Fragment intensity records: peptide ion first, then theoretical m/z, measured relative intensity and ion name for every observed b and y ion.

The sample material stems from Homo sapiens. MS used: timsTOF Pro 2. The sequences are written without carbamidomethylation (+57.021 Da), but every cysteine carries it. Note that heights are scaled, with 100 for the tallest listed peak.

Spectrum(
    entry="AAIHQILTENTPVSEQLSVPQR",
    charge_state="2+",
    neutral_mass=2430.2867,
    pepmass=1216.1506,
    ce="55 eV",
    m_z=[393.22,400.23,499.30,521.28,586.33,634.37,699.41,747.45,827.47,848.50,956.52,1043.55,1091.58,1192.63,1239.67,1340.72],
    ab=[42,52,69,39,50,100,45,54,34,43,42,20,47,16,22,27],
    label=["b4","y3","y4","b5","y5","b6","y6","b7","y7","b8","y8","y9","b10","b11","y11","y12"]
)

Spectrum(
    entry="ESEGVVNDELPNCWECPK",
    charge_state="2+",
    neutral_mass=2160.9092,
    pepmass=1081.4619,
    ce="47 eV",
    m_z=[244.17,403.15,502.21,533.24,601.28,715.33,830.35,879.35,959.40,1072.48,1090.44,1203.53,1332.57,1447.60,1561.64],
    ab=[41,69,30,100,27,60,29,39,48,31,52,47,23,18,12],
    label=["y2","b4","b5","y4","b6","b7","b8","y6","b9","b10","y8","y9","y10","y11","y12"]
)

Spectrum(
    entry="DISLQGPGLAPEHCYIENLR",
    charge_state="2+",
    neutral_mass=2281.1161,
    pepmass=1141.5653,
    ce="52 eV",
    m_z=[531.29,644.37,768.39,952.51,1668.82],
    ab=[76,100,82,54,22],
    label=["y4","y5","b8","b10","y14"]
)

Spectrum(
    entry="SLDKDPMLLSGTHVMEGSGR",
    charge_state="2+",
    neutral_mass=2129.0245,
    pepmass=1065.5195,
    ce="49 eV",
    m_z=[559.27,636.28,656.32,735.35,787.37,900.45,1013.53,1117.51,1686.79],
    ab=[71,74,56,100,90,47,25,56,86],
    label=["b5","y6","b6","y7","b7","b8","b9","y11","y16"]
)

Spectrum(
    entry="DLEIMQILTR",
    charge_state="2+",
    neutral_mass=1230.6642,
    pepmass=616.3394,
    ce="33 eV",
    m_z=[229.12,276.17,358.16,389.25,471.24,502.33,602.29,630.39,730.34,761.43,843.43,874.52,956.51,1003.56],
    ab=[19,30,66,22,18,31,22,30,11,89,10,100,12,27],
    label=["b2","y2","b3","y3","b4","y4","b5","y5","b6","y6","b7","y7","b8","y8"]
)

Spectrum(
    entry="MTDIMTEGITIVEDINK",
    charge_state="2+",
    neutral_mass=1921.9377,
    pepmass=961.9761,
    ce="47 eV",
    m_z=[348.12,461.21,489.27,592.25,618.31,693.29,717.38,822.34,830.46,879.36,931.51,992.44,1044.59,1093.49,1101.61,1230.66,1331.71,1462.75],
    ab=[38,65,10,38,38,43,82,47,28,39,100,65,25,38,39,16,48,29],
    label=["b3","b4","y4","b5","y5","b6","y6","b7","y7","b8","y8","b9","y9","b10","y10","y11","y12","y13"]
)

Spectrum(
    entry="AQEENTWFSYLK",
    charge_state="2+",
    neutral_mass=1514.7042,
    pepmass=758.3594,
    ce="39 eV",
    m_z=[329.15,423.26,458.19,510.29,657.36,843.44,944.49,1058.53,1187.57,1316.62],
    ab=[90,99,72,100,42,84,46,96,45,53],
    label=["b3","y3","b4","y4","y5","y6","y7","y8","y9","y10"]
)

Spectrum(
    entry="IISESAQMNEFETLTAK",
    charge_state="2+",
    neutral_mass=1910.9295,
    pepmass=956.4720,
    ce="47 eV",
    m_z=[319.20,432.28,443.25,533.33,662.37,729.38,809.44,860.42,938.48,1052.53,1183.57,1311.62,1382.66,1469.69,1685.77],
    ab=[61,42,28,53,49,57,100,23,31,52,62,19,29,6,22],
    label=["y3","y4","b4","y5","y6","b7","y7","b8","y8","y9","y10","y11","y12","y13","y15"]
)

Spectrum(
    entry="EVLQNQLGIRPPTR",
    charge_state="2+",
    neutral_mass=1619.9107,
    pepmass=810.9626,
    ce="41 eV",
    m_z=[373.22,470.26,470.27,626.37,712.36,796.48,825.45,882.47,995.55,1151.65,1151.66,1279.72],
    ab=[30,34,38,56,34,100,39,25,28,32,7,30],
    label=["y3","b4","y4","y5","b6","y7","b7","b8","b9","b10","y10","y11"]
)

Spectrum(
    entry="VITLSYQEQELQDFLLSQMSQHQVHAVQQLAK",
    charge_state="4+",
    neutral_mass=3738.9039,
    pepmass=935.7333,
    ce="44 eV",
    m_z=[314.21,331.23,427.29,514.32,561.32,587.35,677.39,686.42,757.46,802.92,805.45,866.95,894.52,910.47,934.49,967.01,993.58,1023.55,1062.55,1097.08,1154.60,1191.59,1218.63,1258.70,1275.17,1386.76,1403.72,1432.73,1468.24,1547.76],
    ab=[70,99,72,63,57,33,53,72,100,74,55,19,56,62,61,81,64,36,50,54,32,29,79,32,61,73,54,35,57,21],
    label=["b3","y3","b4","b5","y10²⁺","y5","b6","y6","y7","y14²⁺","b7","y15²⁺","y8","y16²⁺","b8","y17²⁺","y9","y18²⁺","b9","y19²⁺","y20²⁺","b10","y21²⁺","y11","y22²⁺","y12","y24²⁺","b12","y25²⁺","b13"]
)

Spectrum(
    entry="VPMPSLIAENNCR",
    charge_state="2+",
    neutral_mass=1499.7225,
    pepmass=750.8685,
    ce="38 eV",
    m_z=[328.17,425.22,563.24,625.34,692.28,738.42,763.32,809.46,876.40,989.48,1076.52,1173.57,1304.61],
    ab=[56,22,29,26,22,35,100,37,21,29,21,3,21],
    label=["b3","b4","y4","b6","y5","b7","y6","b8","y7","y8","y9","y10","y11"]
)

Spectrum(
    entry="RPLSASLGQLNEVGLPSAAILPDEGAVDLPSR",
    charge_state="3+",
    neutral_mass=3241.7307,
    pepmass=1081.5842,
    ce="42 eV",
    m_z=[359.20,454.28,472.29,578.29,587.31,612.35,633.84,634.83,683.38,686.38,711.89,725.43,726.89,757.42,768.43,814.44,816.96,854.45,860.47,895.99,931.51,988.05,989.04,1023.59,1044.59,1058.51,1110.58,1155.56,1268.65,1279.18,1365.75,1381.73,1535.85],
    ab=[30,29,49,86,59,44,59,48,43,31,100,24,61,52,50,38,59,42,47,53,70,49,36,29,43,18,41,67,62,11,23,36,32],
    label=["y3","b4","y4","y11²⁺","y5","b6","b12²⁺","y12²⁺","b13²⁺","y6","b14²⁺","b7","y14²⁺","y7","b15²⁺","y8","b16²⁺","y17²⁺","b17²⁺","b18²⁺","b19²⁺","b20²⁺","y20²⁺","b10","b21²⁺","y10","y22²⁺","y11","y12","b26²⁺","b13","y13","b15"]
)